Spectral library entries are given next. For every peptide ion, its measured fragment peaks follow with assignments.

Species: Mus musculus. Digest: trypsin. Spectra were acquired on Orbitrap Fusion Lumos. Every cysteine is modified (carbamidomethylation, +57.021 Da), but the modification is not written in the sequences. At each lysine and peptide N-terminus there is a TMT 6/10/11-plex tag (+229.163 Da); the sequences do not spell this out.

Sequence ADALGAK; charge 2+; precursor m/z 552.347
136.076 | 43; 158.093 | 64; 173.150 | 51
175.119 | 310; 175.157 | 35; 176.160 | 70
186.153 | 54; 188.160 | 86; 190.054 | 127
230.171 | 1000 [cleaved tag]; 248.181 | 139; 259.197 | 37
276.659 | 92; 287.192 | 104; 312.196 | 68
315.260 | 57; 326.193 | 50; 330.235 | 33
343.255 | 85; 358.230 | 48; 376.277 | 479 [y1]
383.216 | 86; 386.262 | 63; 388.241 | 108 [a2]
393.235 | 46; 416.236 | 207 [b2]; 441.247 | 40
447.314 | 298 [y2]; 458.274 | 32; 464.272 | 76
466.273 | 55; 473.330 | 51; 485.330 | 75
487.273 | 64 [b3]; 489.362 | 73; 504.337 | 51 [y3]
506.319 | 48; 516.300 | 101; 544.295 | 355
559.331 | 138; 560.399 | 134; 577.357 | 103
584.399 | 55; 586.415 | 144; 600.358 | 50 [b4]
602.373 | 34; 629.385 | 142 [a5]; 646.364 | 95
651.381 | 37; 655.437 | 35; 657.380 | 210 [b5]
688.458 | 86 [y5]; 728.417 | 168 [b6]; 746.428 | 80
765.437 | 59; 817.503 | 42; 830.450 | 47
874.524 | 127; 928.537 | 61; 931.548 | 36
945.560 | 271; 946.560 | 499; 948.569 | 334
949.569 | 391
Conf.: fairly confident
Not ruled out: GAIEGAK - doubtful

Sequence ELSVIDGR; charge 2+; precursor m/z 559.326
136.076 | 82; 158.093 | 129 [y1-NH3]; 172.109 | 35
173.092 | 29; 173.150 | 18; 175.119 | 130 [y1]
176.160 | 17; 186.153 | 17; 188.160 | 26
197.104 | 15; 198.088 | 25; 201.124 | 18 [LS internal]
215.114 | 99 [y2-NH3]; 227.635 | 34; 230.171 | 274 [cleaved tag]
232.141 | 1000 [y2]; 241.082 | 19; 241.632 | 40
248.181 | 32; 271.151 | 14; 276.143 | 21
282.182 | 21; 285.148 | 29; 312.131 | 23
317.203 | 23; 330.142 | 43 [y3-NH3]; 331.219 | 97 [a1]
343.677 | 26; 345.198 | 50; 347.168 | 30 [y3]
352.683 | 14; 359.214 | 222 [b1]; 376.277 | 74
402.292 | 16; 430.287 | 23; 443.226 | 19 [y4-NH3]
444.303 | 34 [a2]; 454.263 | 15; 460.253 | 18 [y4]
462.788 | 16; 472.298 | 108 [b2]; 482.257 | 52
530.352 | 18; 531.335 | 46 [a3]; 541.320 | 51 [b3-H2O]
551.279 | 27; 569.289 | 59; 612.393 | 14
630.404 | 67 [a4]; 640.388 | 70 [b4-H2O]; 646.353 | 43 [y6]
658.399 | 212 [b4]; 704.358 | 16; 732.352 | 14
759.437 | 90 [y7]; 771.483 | 62 [b5]; 886.509 | 211 [b6]
888.480 | 36; 942.496 | 18; 945.504 | 20
959.516 | 77; 960.516 | 137; 962.526 | 99
963.525 | 99
Conf.: confident

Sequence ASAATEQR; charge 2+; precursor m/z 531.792
157.109 | 51 [y1-H2O]; 158.093 | 310 [y1-NH3]; 159.077 | 34 [SA internal]
173.150 | 47; 175.119 | 1000 [y1]; 176.160 | 52
183.077 | 49; 188.160 | 40; 200.103 | 57
215.114 | 42; 226.119 | 47; 227.103 | 37
230.171 | 717 [cleaved tag]; 232.141 | 122; 240.098 | 47
248.181 | 46; 255.146 | 86; 268.141 | 58
269.125 | 93; 272.136 | 47; 272.172 | 157
273.213 | 124 [a1]; 285.168 | 39 [y2-H2O]; 286.152 | 109 [y2-NH3]
288.204 | 122; 301.208 | 147 [b1]; 303.178 | 424 [y2]
326.146 | 37; 344.158 | 40; 345.197 | 40
376.277 | 142; 380.157 | 56; 388.241 | 92 [b2]
402.220 | 35; 431.283 | 57 [a3]; 459.277 | 224 [b3]
468.257 | 35; 501.288 | 63; 502.320 | 57
514.263 | 126; 523.279 | 53 [precursor-NH3^2]; 547.294 | 75
587.337 | 56; 603.368 | 59 [a5]; 604.307 | 80 [y5]
613.352 | 90 [b5-H2O]; 615.332 | 58; 631.363 | 221 [b5]
675.345 | 48 [y6]; 702.363 | 56; 717.366 | 98
731.381 | 50; 732.411 | 93 [a6]; 742.395 | 46 [b6-H2O]
749.344 | 36; 760.406 | 173 [b6]; 762.377 | 124 [y7]
774.415 | 35; 833.412 | 89; 862.427 | 56
887.431 | 42; 904.448 | 220; 905.448 | 364
907.457 | 242
Conf.: confident